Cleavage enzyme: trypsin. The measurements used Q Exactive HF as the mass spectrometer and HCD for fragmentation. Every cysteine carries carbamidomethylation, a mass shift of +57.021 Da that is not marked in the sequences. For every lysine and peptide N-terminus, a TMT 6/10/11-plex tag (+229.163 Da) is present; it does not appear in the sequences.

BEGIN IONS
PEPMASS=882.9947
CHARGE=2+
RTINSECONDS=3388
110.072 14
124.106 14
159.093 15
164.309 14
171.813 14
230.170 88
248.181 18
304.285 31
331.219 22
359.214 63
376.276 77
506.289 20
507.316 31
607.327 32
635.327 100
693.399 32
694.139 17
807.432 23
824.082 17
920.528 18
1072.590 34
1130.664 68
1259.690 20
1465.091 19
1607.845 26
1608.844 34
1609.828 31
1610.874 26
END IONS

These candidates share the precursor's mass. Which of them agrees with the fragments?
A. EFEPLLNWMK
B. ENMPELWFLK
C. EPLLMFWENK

Candidate A. b and y ions with a match: 11 for A, 2 for B and 2 for C.

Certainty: firm, 99%
Interpreted peaks: 376.276: y1; 507.316: y2; 693.399: y3; 807.432: y4; 920.528: y5; 1130.664: y7; 1259.690: y8; 359.214: b1; 506.289: b2; 635.327: b3; 1072.590: b7; 331.219: a1; 607.327: a3; 159.093: W immonium; 230.170: cleaved tag